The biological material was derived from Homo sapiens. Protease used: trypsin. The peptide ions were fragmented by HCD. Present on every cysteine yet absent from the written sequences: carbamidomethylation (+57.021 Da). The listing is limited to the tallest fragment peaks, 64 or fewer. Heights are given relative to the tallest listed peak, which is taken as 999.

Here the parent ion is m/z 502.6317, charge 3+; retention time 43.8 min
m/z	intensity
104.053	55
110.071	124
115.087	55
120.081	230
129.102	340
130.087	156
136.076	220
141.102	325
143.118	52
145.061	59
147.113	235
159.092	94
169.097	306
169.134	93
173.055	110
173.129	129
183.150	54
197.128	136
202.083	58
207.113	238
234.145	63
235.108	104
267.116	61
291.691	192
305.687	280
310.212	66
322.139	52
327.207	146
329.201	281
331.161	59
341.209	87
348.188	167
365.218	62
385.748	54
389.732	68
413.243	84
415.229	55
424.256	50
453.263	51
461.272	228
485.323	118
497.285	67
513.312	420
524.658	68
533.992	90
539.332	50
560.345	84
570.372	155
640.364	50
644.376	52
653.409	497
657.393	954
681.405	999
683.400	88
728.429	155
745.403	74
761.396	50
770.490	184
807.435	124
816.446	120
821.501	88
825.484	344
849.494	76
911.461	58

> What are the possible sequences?
SRVGLPAPAPVINSK
How sure: near certain
Runners-up: none

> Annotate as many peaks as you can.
{"y1-H2O": 129.102, "y1-NH3": 130.087, "internal PA-CO": 141.102, "y1": 147.113, "internal PA": 169.097, "internal PV-CO": 169.134, "internal PV": 197.128, "internal NS": 202.083, "y2": 234.145, "b6^2": 305.687, "internal PVI": 310.212, "y6^2": 329.201, "y3-NH3": 331.161, "b7^2": 341.209, "y3": 348.188, "internal PAPV": 365.218, "b8^2": 389.732, "y8^2": 413.243, "internal PVIN": 424.256, "y4": 461.272, "a5": 485.323, "y10^2": 497.285, "b5": 513.312, "y5": 560.345, "y6-NH3": 640.364, "a7": 653.409, "y6": 657.393, "b7": 681.405, "y7": 728.429, "a9": 821.501, "y8": 825.484, "b9": 849.494}

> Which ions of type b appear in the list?
b5, b6, b7, b8 and b9.

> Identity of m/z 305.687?
Peak at m/z 305.687, assigned b6^2: the first 6 residues (SRVGLP), charge 2+.